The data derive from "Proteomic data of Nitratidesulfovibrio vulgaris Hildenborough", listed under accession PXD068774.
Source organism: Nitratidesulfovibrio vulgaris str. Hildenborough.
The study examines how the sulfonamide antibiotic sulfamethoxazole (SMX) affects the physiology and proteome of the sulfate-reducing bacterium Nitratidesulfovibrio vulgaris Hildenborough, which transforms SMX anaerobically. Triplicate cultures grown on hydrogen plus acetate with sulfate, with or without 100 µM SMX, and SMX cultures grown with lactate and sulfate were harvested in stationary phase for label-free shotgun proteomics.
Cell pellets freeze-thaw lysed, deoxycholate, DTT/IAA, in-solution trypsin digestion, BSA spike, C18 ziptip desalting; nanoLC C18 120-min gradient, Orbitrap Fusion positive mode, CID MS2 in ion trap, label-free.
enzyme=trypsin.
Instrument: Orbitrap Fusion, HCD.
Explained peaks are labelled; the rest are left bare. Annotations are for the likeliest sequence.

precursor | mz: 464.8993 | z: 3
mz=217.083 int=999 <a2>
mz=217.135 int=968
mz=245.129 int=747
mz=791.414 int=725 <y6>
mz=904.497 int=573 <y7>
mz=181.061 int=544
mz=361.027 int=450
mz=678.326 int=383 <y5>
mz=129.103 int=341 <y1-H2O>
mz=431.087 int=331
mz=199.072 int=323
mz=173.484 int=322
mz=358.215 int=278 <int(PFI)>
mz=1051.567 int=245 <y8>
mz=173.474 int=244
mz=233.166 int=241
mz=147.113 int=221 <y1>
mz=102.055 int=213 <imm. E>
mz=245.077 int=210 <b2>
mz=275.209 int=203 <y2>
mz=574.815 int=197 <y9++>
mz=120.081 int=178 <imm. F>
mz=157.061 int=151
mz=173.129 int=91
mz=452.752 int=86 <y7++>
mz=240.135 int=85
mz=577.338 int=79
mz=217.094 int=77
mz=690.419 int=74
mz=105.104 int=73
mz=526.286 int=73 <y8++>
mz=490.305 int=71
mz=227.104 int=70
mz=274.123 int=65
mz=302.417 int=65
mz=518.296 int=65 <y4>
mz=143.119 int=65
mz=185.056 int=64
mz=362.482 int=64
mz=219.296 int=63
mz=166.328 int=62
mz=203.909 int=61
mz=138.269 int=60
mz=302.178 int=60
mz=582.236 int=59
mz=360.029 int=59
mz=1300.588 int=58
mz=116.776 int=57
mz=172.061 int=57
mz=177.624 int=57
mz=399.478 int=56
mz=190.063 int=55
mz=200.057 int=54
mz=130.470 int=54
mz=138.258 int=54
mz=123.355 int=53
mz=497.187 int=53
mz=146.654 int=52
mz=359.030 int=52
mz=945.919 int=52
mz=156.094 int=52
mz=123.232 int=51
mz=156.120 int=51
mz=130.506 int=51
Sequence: DEPFILC(cam)NEKK
Reliability: firm, 99%
PTMs: carbamidomethylation on C7
Mass error: +0.4 ppm
Explained intensity: 43%
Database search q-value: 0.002
Source protein: Chaperonin GroEL (groEL, Q72AL6)
Location: 216-226
Species: Nitratidesulfovibrio vulgaris